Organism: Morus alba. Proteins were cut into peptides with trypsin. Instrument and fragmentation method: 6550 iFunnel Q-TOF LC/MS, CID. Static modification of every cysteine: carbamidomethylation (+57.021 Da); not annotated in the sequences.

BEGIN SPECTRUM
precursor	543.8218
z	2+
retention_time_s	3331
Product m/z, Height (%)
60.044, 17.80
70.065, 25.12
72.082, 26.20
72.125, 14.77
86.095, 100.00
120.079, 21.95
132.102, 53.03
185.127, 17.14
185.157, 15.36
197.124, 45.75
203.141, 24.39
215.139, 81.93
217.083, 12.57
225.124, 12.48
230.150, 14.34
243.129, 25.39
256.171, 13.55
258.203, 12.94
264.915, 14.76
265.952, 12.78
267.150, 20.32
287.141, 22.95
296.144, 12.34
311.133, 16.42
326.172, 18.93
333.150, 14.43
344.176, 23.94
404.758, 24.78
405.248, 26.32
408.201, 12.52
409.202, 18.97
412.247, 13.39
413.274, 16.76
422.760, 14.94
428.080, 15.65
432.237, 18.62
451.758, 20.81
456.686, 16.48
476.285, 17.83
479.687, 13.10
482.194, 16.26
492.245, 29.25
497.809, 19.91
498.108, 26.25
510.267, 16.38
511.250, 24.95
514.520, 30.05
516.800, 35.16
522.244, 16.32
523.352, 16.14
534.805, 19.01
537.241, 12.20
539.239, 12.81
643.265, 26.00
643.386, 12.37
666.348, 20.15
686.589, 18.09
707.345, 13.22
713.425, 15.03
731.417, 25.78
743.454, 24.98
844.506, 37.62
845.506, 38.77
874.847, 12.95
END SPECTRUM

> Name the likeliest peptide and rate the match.
EITTTKPLAL
Certainty: highly likely
Close rivals: n/a

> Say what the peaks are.
70.065 (P immonium); 86.095 (L/I immonium); 132.102 (y1); 185.127 (y2-H2O); 203.141 (y2); 215.139 (a2); 225.124 (b2-H2O); 243.129 (b2); 326.172 (b3-H2O); 344.176 (b3); 413.274 (y4); 422.760 (y8++); 534.805 (precursor-H2O++); 743.454 (y7); 844.506 (y8); 845.506 (y8 isotope)

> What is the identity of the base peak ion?
Peak at m/z 86.095, assigned L/I immonium: the immonium ion of leucine or isoleucine.

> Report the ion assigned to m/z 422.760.
The ion at m/z 422.760 is y8++, corresponding to the last 8 residues (TTTKPLAL), charge 2+.

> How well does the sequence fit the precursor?
We calculate m/z 543.8239, so the error is -3.8 ppm.

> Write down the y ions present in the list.
y1, y2, y4, y7 and y8.